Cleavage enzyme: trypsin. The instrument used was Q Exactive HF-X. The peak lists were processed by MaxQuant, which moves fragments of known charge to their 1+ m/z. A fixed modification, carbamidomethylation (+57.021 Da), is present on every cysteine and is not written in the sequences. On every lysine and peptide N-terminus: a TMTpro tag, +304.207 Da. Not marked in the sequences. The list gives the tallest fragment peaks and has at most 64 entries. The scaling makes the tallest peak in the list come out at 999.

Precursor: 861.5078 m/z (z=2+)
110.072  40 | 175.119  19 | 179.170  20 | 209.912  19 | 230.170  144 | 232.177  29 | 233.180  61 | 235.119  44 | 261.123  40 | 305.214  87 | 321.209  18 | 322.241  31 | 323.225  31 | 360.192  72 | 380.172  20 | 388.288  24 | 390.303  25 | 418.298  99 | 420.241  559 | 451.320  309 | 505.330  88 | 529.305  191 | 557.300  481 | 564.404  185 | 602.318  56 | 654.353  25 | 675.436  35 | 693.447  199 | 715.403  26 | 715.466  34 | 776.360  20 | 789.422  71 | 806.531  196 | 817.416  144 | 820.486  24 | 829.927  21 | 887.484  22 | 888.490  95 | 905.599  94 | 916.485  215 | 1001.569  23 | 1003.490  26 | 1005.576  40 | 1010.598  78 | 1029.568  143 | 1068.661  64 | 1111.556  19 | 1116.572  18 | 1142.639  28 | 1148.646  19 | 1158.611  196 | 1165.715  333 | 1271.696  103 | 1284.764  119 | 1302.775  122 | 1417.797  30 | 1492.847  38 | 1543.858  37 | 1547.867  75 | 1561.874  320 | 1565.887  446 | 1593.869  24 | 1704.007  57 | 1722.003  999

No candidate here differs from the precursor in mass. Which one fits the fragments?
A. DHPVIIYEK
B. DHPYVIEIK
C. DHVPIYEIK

B
Matched ions (b and y): 9 for A, 16 for B and 10 for C.

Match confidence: confident
Fragment matches:
451.320: y1
564.404: y2
693.447: y3
806.531: y4
905.599: y5
1068.661: y6
1165.715: y7
1302.775: y8
420.241: b1
557.300: b2
654.353: b3
817.416: b4
916.485: b5
1029.568: b6
1158.611: b7
1271.696: b8
675.436: y3-H2O
1284.764: y8-H2O
529.305: a2
789.422: a4
888.490: a5
1001.569: a6
1722.003: p
235.119: int(HP)
261.123: int(PY)
360.192: int(PYV)
602.318: int(PYVIE)
715.403: int(PYVIEI)
110.072: imm H
305.214: cleaved tag